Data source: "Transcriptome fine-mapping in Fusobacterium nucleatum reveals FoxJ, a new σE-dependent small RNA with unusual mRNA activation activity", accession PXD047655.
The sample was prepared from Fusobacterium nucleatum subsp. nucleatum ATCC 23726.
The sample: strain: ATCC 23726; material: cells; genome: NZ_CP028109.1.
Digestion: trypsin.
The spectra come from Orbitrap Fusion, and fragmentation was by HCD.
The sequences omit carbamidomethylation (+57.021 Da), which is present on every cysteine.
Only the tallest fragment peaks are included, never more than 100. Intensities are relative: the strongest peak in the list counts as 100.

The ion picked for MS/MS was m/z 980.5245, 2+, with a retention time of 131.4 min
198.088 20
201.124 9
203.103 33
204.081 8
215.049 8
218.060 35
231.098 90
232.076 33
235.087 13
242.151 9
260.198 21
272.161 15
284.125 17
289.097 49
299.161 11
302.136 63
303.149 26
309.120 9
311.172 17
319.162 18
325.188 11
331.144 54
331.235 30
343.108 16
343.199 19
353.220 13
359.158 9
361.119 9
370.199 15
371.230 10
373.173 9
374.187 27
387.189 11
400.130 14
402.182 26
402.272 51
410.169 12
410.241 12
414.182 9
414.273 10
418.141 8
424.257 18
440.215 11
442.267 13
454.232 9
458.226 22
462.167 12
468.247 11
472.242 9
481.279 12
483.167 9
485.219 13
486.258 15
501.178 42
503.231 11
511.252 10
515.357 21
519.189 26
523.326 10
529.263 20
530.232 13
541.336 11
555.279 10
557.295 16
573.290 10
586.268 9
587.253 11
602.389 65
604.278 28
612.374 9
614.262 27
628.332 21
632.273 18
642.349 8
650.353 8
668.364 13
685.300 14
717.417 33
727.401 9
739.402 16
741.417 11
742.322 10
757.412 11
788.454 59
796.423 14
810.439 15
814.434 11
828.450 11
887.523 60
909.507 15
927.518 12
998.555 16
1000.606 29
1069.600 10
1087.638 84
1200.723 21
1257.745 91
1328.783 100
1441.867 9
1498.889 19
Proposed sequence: TEACGIAGLSIVADSLAAIK (99%)
Modifications: only the fixed ones; Molecular formula: C84H146N22O29S; Bond coverage: 17 of 19; Protein match: Formate acetyltransferase (pflB, D5RDZ7); Protein positions: 510-529; Taxon: Fusobacterium nucleatum; Measured neutral mass: 1959.034 Da
Peak annotations:
m/z 201.124: LS internal
m/z 203.103: a2
m/z 204.081: AC-CO internal
m/z 218.060: CG internal
m/z 231.098: b2
m/z 232.076: AC internal
m/z 242.151: GIA internal
m/z 260.198: y2
m/z 272.161: SLA internal
m/z 284.125: b3-H2O
m/z 289.097: ACG internal
m/z 302.136: b3
m/z 331.144: CGI internal
m/z 331.235: y3
m/z 343.108: EAC-H2O internal
m/z 343.199: SLAA internal
m/z 361.119: EAC internal
m/z 371.230: GLSI internal
m/z 373.173: VADS internal
m/z 387.189: ADSL internal
m/z 402.182: ACGI internal
m/z 402.272: y4
m/z 418.141: EACG internal
m/z 462.167: b4
m/z 501.178: b5-H2O
m/z 515.357: y5
m/z 519.189: b5
m/z 602.389: y6
m/z 604.278: a6
m/z 614.262: b6-H2O
m/z 632.273: b6
m/z 685.300: b7-H2O
m/z 717.417: y7
m/z 742.322: b8-H2O
m/z 788.454: y8
m/z 887.523: y9
m/z 1000.606: y10
m/z 1087.638: y11
m/z 1200.723: y12
m/z 1257.745: y13
m/z 1328.783: y14
m/z 1441.867: y15
m/z 1498.889: y16